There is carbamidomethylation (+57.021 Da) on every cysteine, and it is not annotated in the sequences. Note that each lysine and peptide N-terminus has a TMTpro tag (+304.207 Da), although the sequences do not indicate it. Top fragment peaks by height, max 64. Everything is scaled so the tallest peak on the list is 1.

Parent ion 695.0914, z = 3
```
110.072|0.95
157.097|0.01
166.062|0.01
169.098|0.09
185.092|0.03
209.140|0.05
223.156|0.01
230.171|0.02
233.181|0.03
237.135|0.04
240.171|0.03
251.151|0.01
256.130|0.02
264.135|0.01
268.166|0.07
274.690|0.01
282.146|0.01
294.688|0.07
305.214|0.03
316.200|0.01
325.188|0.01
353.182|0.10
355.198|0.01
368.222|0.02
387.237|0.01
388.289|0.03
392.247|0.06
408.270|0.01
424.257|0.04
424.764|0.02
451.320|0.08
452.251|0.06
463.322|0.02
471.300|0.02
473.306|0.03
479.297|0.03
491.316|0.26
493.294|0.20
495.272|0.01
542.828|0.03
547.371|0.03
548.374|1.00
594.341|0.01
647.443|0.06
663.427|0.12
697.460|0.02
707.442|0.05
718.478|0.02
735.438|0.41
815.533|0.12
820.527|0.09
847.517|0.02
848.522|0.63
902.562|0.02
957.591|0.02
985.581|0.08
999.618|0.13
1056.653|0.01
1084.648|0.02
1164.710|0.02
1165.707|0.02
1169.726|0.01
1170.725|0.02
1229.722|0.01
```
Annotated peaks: imm. H = 110.07, int PS-CO = 157.10, int PA = 169.10, int PS = 185.09, int HV-CO = 209.14, int IH-CO = 223.16, int HV = 237.14, int IH = 251.15, int SPA = 256.13, int PSP-H2O = 264.14, int PAV = 268.17, y2++ = 274.69, int PSP = 282.15, tag ion = 305.21, int PSPA = 353.18, int SPAV = 355.20, b1+ = 392.25, y5++ = 408.27, y1+ = 451.32, int PSPAV = 452.25, a2+ = 463.32, b2-H2O+ = 473.31, b2+ = 491.32, b6++ = 493.29, int PFIH = 495.27, b7++ = 542.83, y2+ = 548.37, int PFIHV = 594.34, y3+ = 647.44, a4+ = 707.44, y4+ = 718.48, b4+ = 735.44, y5+ = 815.53, a5+ = 820.53, b5+ = 848.52, y6+ = 902.56, a6+ = 957.59, b6+ = 985.58, y7+ = 999.62, a7+ = 1056.65, b7+ = 1084.65
Possible peptides: {"SVPFIHVPSPAVPK": "99%"}
Calculated mass: 2082.2487 Da; Precursor mass error: +1.8 ppm; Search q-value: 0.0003; Organism: Homo sapiens; Precursor neutral mass: 2082.252 Da; Order not shown by the fragments: P3-F4

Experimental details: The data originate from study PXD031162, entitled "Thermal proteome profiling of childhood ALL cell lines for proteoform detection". The sample derives from Homo sapiens. Cells heated 3 min at 8 temperatures (41–63 °C), freeze-thaw lysis, soluble fraction digested with Lys-C/trypsin, TMTpro 16-plex labeled (two cell lines per set), HiRIEF fractionation (pI 3-10), nanoLC C18 on Q Exactive HF, DDA top5 HCD. Sample details: material: cells; health: childhood B cell precursor acute lymphoblastic leukemia; extract: soluble protein after heat treatment; fraction: 57. enzyme=trypsin. The spectra come from Q Exactive HF, and fragmentation was by HCD.